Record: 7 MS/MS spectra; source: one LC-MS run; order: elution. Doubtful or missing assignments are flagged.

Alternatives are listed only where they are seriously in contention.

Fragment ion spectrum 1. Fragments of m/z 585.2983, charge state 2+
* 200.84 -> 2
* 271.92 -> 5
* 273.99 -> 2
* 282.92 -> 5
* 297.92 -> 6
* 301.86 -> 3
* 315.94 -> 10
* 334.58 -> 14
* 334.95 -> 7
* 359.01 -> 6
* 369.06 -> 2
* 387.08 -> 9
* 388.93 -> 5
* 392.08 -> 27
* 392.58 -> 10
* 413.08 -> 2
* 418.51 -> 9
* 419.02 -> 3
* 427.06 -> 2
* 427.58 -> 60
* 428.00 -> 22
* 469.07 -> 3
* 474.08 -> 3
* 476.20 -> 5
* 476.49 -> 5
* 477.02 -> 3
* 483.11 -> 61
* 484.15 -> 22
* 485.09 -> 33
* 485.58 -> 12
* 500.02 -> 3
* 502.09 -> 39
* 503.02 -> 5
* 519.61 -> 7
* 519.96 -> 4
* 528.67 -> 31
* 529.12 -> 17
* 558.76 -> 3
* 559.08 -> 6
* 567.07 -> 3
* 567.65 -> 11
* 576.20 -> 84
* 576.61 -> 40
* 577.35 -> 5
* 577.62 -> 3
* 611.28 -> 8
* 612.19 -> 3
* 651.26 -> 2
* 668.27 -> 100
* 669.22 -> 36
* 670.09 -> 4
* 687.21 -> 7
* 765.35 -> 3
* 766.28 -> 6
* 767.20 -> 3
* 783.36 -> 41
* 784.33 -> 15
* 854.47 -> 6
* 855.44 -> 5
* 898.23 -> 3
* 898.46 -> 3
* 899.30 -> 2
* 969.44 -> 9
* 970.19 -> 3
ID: LSDAN[+0.9840]GKPNPR, probability 99%
Peaks accounted for:
271.92,y2 +PR
483.11,y4 +PN
611.28,y5 +K
668.27,y6 +G
334.58,y6++
783.36,y7 +N[+0.9840]
392.08,y7++
854.47,y8 +A
427.58,y8++
969.44,y9 +D
485.58,y9++
528.67,y10++ +S
315.94,b3 +LSD
387.08,b4 +A
502.09,b5 +N[+0.9840]
559.08,b6 +G
687.21,b7 +K
784.33,b8 +P
898.23,b9 +N
651.26,y6-NH3
359.01,a4
474.08,a5
576.20,precursor-H2O++
484.15,y4 isotope
503.02,b5 isotope
612.19,y5 isotope
669.22,y6 isotope

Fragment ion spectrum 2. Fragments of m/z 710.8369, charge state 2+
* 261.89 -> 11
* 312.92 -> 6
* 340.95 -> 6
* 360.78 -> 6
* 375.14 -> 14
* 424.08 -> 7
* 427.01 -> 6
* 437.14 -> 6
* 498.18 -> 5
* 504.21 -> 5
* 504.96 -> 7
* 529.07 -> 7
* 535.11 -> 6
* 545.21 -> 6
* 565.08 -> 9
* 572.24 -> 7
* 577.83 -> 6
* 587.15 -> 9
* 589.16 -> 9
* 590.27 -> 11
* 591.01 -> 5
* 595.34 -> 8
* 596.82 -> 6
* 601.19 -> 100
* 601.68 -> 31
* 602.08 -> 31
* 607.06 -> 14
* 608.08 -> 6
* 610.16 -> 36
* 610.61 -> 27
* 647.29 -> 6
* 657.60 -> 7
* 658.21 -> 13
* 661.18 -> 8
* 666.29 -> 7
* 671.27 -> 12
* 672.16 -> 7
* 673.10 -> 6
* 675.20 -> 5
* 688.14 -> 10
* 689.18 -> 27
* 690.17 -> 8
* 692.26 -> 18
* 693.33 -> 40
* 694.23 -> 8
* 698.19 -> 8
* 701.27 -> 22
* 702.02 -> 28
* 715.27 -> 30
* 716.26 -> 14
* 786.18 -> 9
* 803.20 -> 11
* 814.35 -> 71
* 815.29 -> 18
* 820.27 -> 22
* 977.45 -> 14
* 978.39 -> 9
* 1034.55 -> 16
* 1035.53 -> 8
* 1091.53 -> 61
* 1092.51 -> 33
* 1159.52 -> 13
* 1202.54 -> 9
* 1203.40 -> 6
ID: SNQGGYVNPELDK, probability 99%
Peaks accounted for:
261.89,y2 +DK
375.14,y3 +L
504.21,y4 +E
601.19,y5 +P
715.27,y6 +N
814.35,y7 +V
977.45,y8 +Y
1034.55,y9 +G
1091.53,y10 +G
610.16,y11++ +Q
607.06,b6
820.27,b8 +VN
1159.52,b11 +PEL
698.19,y6-NH3
1202.54,y11-NH3
312.92,b3-NH3
427.01,b5-NH3
589.16,b6-H2O
590.27,b6-NH3
688.14,b7-H2O
689.18,b7-NH3
803.20,b8-NH3
702.02,precursor-H2O++
608.08,b6 isotope
690.17,b7-NH3 isotope
716.26,y6 isotope
815.29,y7 isotope
978.39,y8 isotope
1035.53,y9 isotope
1092.51,y10 isotope
1203.40,y11-NH3 isotope

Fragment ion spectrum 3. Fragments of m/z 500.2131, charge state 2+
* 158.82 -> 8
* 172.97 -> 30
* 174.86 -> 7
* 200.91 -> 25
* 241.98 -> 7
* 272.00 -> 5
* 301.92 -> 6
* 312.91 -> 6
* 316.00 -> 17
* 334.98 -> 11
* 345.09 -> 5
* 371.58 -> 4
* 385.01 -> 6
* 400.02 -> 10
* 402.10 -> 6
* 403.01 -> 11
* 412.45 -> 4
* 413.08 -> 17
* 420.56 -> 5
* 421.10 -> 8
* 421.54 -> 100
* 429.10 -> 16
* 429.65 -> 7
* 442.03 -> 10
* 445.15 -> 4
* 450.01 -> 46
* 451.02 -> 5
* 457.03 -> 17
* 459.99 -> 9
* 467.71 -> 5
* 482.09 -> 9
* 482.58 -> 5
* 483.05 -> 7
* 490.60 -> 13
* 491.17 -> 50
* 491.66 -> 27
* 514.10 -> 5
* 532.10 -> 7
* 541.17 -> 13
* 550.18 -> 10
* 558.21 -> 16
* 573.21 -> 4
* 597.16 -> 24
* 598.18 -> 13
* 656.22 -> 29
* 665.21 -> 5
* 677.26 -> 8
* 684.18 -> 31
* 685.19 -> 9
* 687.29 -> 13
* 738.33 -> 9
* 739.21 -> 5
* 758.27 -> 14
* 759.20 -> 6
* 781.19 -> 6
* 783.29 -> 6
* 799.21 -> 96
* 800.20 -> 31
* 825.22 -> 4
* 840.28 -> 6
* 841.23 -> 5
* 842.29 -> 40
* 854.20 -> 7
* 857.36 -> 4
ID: SLDSFN[+0.9840]C[+57.0215]R, probability 99%
Peaks accounted for:
174.86,y1 +R
334.98,y2 +C[+57.0215]
450.01,y3 +N[+0.9840]
597.16,y4 +F
684.18,y5 +S
799.21,y6 +D
400.02,y6++
457.03,y7++ +L
200.91,b2 +SL
316.00,b3 +D
403.01,b4 +S
550.18,b5 +F
665.21,b6 +N[+0.9840]
825.22,b7 +C[+57.0215]
781.19,y6-H2O
385.01,b4-H2O
532.10,b5-H2O
172.97,a2
491.17,precursor-H2O++
451.02,y3 isotope
685.19,y5 isotope
800.20,y6 isotope

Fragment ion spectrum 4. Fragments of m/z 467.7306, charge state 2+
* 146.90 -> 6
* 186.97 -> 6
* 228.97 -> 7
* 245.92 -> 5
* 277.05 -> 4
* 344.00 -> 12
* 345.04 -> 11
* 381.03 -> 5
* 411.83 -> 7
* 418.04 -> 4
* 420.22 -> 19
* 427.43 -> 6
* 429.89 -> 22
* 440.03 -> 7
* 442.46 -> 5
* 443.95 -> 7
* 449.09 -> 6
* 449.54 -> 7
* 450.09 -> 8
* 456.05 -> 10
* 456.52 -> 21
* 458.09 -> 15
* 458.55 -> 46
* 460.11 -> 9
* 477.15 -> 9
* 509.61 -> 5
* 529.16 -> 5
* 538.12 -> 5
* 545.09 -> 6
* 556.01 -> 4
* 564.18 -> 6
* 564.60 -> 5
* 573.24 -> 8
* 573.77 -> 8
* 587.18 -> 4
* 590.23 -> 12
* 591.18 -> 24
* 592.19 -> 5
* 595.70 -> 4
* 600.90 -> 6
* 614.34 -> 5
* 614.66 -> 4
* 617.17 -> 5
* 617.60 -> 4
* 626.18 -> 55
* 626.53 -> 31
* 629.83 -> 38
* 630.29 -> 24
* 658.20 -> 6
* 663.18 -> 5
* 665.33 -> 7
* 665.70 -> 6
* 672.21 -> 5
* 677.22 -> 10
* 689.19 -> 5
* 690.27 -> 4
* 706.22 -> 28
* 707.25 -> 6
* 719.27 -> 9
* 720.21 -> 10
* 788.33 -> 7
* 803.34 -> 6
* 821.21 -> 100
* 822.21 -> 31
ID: LN[+0.9840]DMDVVK, probability 99%
Peaks accounted for:
146.90,y1 +K
460.11,y4 +DVV
591.18,y5 +M
706.22,y6 +D
821.21,y7 +N[+0.9840]
228.97,b2 +LN[+0.9840]
344.00,b3 +D
590.23,b5 +MD
788.33,b7 +VV
672.21,b6-NH3
458.55,precursor-H2O++
592.19,y5 isotope
707.25,y6 isotope
822.21,y7 isotope

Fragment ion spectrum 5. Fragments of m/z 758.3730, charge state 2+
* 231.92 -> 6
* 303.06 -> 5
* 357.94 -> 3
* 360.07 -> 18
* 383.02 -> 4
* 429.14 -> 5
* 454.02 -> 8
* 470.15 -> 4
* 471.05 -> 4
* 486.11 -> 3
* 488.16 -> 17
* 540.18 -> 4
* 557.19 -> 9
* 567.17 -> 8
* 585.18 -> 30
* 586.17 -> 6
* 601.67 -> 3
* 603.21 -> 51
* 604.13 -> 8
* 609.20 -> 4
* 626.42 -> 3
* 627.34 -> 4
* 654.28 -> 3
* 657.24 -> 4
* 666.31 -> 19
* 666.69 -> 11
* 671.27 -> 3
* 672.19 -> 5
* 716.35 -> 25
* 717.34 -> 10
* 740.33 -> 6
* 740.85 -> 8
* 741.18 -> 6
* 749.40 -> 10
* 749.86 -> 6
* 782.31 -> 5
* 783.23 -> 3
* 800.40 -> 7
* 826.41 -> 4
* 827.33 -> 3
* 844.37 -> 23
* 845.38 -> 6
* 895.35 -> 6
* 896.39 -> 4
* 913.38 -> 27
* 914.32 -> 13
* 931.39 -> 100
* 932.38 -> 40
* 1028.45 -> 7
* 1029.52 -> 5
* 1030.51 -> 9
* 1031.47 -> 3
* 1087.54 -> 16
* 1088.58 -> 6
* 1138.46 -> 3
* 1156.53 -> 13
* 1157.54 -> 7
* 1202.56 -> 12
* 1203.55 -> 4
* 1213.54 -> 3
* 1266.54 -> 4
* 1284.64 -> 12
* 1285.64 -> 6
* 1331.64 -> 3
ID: ALEN[+0.9840]GVSQIDQGAGR, probability 99%
Peaks accounted for:
303.06,y3 +AGR
360.07,y4 +G
488.16,y5 +Q
603.21,y6 +D
716.35,y7 +I
844.37,y8 +Q
931.39,y9 +S
1030.51,y10 +V
1087.54,y11 +G
1202.56,y12 +N[+0.9840]
1331.64,y13 +E
666.31,y13++
429.14,b4
486.11,b5 +G
585.18,b6 +V
672.19,b7 +S
800.40,b8 +Q
1028.45,b10 +ID
1156.53,b11 +Q
1213.54,b12 +G
1284.64,b13 +A
470.15,y5-H2O
826.41,y8-H2O
567.17,b6-H2O
654.28,b7-H2O
782.31,b8-H2O
895.35,b9-H2O
1138.46,b11-H2O
1266.54,b13-H2O
557.19,a6
913.38,b9 or y9-H2O
749.40,precursor-H2O++
604.13,y6 isotope
717.34,y7 isotope
845.38,y8 isotope
932.38,y9 isotope
1029.52,b10 isotope
1031.47,y10 isotope
1088.58,y11 isotope
1157.54,b11 isotope
1203.55,y12 isotope
1285.64,b13 isotope

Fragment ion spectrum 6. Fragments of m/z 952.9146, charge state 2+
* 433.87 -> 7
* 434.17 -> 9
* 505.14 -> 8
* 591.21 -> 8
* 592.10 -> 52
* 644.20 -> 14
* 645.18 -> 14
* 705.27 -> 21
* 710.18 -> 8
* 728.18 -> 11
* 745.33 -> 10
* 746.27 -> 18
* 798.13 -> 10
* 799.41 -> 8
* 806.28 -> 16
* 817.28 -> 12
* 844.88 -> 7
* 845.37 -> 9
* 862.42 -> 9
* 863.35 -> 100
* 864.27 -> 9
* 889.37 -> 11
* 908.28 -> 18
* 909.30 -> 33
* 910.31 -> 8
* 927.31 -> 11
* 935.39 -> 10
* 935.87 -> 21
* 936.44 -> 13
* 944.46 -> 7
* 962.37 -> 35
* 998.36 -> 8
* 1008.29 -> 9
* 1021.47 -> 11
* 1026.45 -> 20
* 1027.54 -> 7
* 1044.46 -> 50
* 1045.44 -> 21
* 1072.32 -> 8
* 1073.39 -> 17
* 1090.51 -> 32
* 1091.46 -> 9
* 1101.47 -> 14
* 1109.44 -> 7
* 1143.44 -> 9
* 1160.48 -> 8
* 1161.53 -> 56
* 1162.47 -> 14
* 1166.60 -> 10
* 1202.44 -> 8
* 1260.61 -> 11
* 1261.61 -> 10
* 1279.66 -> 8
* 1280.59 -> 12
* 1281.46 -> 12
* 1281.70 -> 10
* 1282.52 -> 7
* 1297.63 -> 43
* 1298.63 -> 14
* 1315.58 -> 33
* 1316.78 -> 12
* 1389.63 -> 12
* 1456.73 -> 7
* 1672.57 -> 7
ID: YFADQN[+0.9840]GSIYTGPEGER, probability 40%; other, probability 60%
Peaks accounted for:
644.20,y6
745.33,y7 +T
908.28,y8 +Y
1021.47,y9 +I
1280.59,y12 +N[+0.9840]GS
1160.48,b10
728.18,y7-NH3
1143.44,b10-NH3
1281.46,y12 isotope

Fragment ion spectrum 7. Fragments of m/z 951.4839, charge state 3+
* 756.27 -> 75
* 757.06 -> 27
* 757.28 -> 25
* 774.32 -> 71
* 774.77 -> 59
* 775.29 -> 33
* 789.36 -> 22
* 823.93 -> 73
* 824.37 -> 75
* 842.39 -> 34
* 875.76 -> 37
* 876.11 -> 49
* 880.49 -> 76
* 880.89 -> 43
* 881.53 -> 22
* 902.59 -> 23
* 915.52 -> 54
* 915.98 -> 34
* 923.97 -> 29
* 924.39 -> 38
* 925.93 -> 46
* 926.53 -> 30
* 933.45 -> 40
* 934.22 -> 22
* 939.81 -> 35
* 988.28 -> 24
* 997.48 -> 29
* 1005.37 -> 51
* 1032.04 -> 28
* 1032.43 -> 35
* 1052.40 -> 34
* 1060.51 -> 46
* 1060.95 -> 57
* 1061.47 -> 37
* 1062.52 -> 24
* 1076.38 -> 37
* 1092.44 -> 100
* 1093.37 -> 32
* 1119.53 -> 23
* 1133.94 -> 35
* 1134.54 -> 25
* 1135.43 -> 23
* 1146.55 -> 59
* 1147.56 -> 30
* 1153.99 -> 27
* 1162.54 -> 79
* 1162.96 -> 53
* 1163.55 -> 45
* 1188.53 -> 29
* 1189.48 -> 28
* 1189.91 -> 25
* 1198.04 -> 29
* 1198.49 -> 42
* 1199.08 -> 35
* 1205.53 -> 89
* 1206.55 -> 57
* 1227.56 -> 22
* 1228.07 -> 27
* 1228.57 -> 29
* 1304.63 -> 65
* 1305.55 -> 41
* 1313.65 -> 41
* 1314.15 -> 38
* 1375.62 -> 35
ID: LLTEAGFGPDKPLHAVLSYNTNDNHK as its M+1 isotope, probability 98%
Peaks accounted for:
842.39,y7
1005.37,y8 +Y
1092.44,y9 +S
1205.53,y10 +L
1304.63,y11 +V
1375.62,y12 +A
925.93,y16++
1032.43,y18++ +PD
1060.95,y19++ +G
1133.94,y20++ +F
1162.54,y21++ +G
1198.04,y22++ +A
789.36,b8
774.32,b15++
823.93,b16++ +V
880.49,b17++ +L
923.97,b18++ +S
1228.07,b23++
902.59,b25+++ +NH
1188.53,y10-NH3
1093.37,y9 isotope
1206.55,y10 isotope
1305.55,y11 isotope

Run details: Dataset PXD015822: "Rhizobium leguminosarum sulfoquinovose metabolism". In terms of species, the sample is from Rhizobium cf. leguminosarum. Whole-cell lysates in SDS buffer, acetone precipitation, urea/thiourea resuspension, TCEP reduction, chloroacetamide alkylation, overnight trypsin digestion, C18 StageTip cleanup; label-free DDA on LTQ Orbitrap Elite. Experimental condition: material: whole cell lysate; treatment: sulfoquinovose. The digesting enzyme was trypsin. The fragmentation method was CID, and the measurements were made on LTQ Orbitrap Elite. Fragment m/z values are accurate only to about 0.5.